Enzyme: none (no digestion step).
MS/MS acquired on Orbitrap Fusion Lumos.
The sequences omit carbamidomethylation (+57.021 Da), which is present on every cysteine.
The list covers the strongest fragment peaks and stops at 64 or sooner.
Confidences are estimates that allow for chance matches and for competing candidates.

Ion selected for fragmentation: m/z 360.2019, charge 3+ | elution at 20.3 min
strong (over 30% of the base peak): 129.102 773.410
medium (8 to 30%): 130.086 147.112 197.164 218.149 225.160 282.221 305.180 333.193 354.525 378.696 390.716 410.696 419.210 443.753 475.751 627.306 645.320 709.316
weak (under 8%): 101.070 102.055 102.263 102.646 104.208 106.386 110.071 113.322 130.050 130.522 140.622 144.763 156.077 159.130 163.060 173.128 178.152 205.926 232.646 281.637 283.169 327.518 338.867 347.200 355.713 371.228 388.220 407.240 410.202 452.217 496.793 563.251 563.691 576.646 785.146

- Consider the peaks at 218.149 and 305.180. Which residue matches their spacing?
  The distance between the peaks is 87.031, which fits the residue mass of serine (S), 87.032.

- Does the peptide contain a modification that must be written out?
  Modified: yes (oxidation on M6).

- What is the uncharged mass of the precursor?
  1077.584 Da, i.e. (m/z − 1.00728) × 3.

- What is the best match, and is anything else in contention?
  1. KLKEQM[Oxidation]SAK, 0.99

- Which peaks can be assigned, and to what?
    129.102 y1-H2O
  773.410 y7-CH4SO
  709.316 y6
  645.320 y6-CH4SO
  130.086 y1-NH3
  419.210 y7²⁺
  147.112 y1
  475.751 y8²⁺
  410.696 y7-NH3²⁺
  443.753 y8-CH4SO²⁺
  354.525 precursor-NH3³⁺
  305.180 y3
  218.149 y2
  225.160 b2-NH3
  388.220 y4-CH4SO
  452.217 y4
  563.251 y5-NH3
  371.228 int(LKE)
  338.867 precursor-CH4SO³⁺
  102.055 imm E
  410.202 y7-H2O²⁺
  281.637 y5-H2O²⁺
  101.070 imm Q

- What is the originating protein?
  Exocyst complex component 6 (EXOC6, Q8TAG9), residues 144 to 152.

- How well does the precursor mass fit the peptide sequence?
  That is an error of -1.3 ppm, since the calculated m/z is 360.2024.

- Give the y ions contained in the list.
  y1, y2, y3, y4, y6, y7 and y8.